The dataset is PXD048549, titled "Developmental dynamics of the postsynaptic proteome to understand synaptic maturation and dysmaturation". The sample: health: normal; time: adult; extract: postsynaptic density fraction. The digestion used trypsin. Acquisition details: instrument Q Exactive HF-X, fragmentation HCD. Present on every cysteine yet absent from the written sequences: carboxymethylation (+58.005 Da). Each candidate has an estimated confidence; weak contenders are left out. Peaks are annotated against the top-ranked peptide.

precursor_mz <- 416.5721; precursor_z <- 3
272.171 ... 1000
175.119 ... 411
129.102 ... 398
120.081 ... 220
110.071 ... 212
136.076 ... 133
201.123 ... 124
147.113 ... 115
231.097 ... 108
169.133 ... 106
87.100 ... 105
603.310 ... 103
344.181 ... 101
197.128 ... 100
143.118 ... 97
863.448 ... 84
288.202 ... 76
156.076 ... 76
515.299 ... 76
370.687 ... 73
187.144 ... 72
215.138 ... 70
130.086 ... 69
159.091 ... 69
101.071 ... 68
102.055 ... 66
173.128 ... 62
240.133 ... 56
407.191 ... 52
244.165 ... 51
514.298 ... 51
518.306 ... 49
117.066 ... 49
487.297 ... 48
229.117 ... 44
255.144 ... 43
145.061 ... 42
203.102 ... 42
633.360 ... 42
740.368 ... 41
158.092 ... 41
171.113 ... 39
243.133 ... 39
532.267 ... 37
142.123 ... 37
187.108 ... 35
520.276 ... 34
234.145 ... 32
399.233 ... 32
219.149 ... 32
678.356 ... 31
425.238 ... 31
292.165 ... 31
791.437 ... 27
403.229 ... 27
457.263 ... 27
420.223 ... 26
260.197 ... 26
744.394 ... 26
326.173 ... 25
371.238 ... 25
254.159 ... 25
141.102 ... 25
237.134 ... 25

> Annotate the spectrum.
175.119 (y1 +R); 272.171 (y2 +P); 678.356 (y5 +YKD); 791.437 (y6 +L); 215.138 (b2 +IT); 344.181 (b3 +E); 457.263 (b4 +L); 158.092 (y1-NH3); 254.159 (y2-H2O); 255.144 (y2-NH3); 197.128 (b2-H2O); 326.173 (b3-H2O); 187.144 (a2); 407.191 (YKD internal); 520.276 (LYKD internal); 102.055 (Imm-E); 136.076 (Imm-Y)

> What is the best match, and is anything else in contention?
ITELLYKDPR, 0.99